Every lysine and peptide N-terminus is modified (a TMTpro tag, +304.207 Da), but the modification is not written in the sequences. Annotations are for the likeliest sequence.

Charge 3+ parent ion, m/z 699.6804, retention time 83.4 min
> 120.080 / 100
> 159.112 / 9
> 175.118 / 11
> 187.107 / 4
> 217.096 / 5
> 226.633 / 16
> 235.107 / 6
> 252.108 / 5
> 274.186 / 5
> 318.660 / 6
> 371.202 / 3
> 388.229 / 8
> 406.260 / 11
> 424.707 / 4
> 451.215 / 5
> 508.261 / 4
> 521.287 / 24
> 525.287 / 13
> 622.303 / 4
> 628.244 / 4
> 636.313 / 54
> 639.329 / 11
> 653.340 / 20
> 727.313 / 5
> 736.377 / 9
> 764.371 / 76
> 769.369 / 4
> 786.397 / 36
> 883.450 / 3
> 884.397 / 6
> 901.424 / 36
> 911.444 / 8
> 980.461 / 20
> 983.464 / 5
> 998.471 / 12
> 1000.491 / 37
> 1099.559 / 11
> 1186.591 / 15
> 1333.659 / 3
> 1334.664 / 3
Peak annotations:
175.118,y1
274.186,y2
388.229,y3
525.287,y4
639.329,y5
786.397,y6
901.424,y7
451.215,y7++
1000.491,y8
1099.559,y9
1186.591,y10
1333.659,y11
406.260,b1
521.287,b2
636.313,b3
764.371,b4
911.444,b5
998.471,b6
371.202,y3-NH3
508.261,y4-NH3
622.303,y5-NH3
769.369,y6-NH3
884.397,y7-NH3
983.464,y8-NH3
980.461,b6-H2O
736.377,a4
883.450,a5
159.112,int SV-CO
187.107,int SV
217.096,int FS-H2O
235.107,int FS
252.108,int NH
120.080,imm F
1334.664,y11 M+1
Suggested sequence: TDDQFSVVDFNHNVR [very high]
Elemental formula: C85[13C]7H138N24[15N]2O30; Monoisotopic mass: 2096.0248 Da; Precursor mass error: -2.6 ppm; Bonds covered: 14 of 14; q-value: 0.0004; Protein match: Inter-alpha-trypsin inhibitor heavy chain H2 (Itih2, Q61703); Position in protein: 342-356; Organism: Mus musculus; Precursor neutral mass: 2096.019 Da

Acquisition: Material from Mus musculus was analysed. Conditions of this sample: run type: fraction series; material: soleus muscle; fraction: 54. The protease here was trypsin. Fragment spectra were generated by HCD and measured on Orbitrap Exploris 480.